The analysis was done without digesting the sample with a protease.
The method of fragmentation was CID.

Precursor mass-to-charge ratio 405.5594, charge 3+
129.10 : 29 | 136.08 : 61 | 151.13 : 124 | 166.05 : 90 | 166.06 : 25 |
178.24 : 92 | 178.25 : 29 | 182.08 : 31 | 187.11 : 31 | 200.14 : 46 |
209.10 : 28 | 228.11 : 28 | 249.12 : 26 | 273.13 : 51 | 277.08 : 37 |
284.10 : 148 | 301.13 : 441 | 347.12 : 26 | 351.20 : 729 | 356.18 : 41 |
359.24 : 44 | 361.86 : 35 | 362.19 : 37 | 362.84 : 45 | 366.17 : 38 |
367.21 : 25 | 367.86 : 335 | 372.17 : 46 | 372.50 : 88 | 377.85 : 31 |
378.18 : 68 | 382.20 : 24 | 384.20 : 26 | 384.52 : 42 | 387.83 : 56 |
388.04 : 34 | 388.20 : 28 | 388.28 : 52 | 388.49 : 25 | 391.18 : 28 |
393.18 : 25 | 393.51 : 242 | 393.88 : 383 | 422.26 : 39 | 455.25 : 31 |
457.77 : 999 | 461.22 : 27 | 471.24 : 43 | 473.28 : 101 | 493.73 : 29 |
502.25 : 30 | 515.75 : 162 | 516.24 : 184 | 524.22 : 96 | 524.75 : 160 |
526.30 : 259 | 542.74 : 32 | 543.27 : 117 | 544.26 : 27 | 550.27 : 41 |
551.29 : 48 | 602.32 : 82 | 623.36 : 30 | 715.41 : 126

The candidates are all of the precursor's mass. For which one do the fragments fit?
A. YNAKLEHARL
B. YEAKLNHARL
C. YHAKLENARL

C, that is, YHAKLENARL.

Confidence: 99%
Fragment assignments: 359.24: y3; 473.28: y4; 602.32: y5; 715.41: y6; 422.26: y7^2+; 457.77: y8^2+; 526.30: y9^2+; 351.20: y9^3+; 301.13: b2; 372.17: b3; 273.13: a2; 136.08: imm Y